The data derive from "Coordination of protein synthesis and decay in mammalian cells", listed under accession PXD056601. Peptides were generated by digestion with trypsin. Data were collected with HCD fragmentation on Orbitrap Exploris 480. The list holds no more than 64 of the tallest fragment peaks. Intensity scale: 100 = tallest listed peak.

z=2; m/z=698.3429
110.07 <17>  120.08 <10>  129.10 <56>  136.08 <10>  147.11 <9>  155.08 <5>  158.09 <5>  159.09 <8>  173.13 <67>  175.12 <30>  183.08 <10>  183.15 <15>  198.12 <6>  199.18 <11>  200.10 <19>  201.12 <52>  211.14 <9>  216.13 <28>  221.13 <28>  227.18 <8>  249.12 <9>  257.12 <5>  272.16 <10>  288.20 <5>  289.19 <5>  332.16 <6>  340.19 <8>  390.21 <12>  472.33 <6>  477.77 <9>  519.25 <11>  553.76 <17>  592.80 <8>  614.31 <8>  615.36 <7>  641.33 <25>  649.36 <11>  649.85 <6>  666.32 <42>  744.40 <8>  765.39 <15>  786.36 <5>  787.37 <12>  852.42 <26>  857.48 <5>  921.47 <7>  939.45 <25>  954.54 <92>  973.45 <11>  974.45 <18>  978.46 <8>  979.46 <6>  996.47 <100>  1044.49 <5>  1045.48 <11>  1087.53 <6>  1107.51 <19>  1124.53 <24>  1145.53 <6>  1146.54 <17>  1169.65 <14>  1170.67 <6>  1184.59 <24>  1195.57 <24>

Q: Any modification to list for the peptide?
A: No reportable modification.

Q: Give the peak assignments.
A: F immonium 120.08, y1-NH3+ 158.09, a2+ 173.13, y1+ 175.12, internal AQ 200.10, b2+ 201.12, internal AQG 257.12, b3+ 272.16, y3+ 390.21, y4+ 519.25, y10-H2O++ 553.76, y5+ 666.32, y6+ 765.39, y7+ 852.42, y8+ 939.45, y9-H2O+ 978.46, y9-NH3+ 979.46, y9+ 996.47, y10-NH3+ 1107.51, y10+ 1124.53, y11+ 1195.57

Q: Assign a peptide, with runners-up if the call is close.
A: SLAQGSSVFENTR
Chance of being right: 99%

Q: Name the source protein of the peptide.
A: Ribosomal biogenesis protein LAS1L (Las1l, A2BE28), residues 653 to 665.

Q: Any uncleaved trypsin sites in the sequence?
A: No site was missed.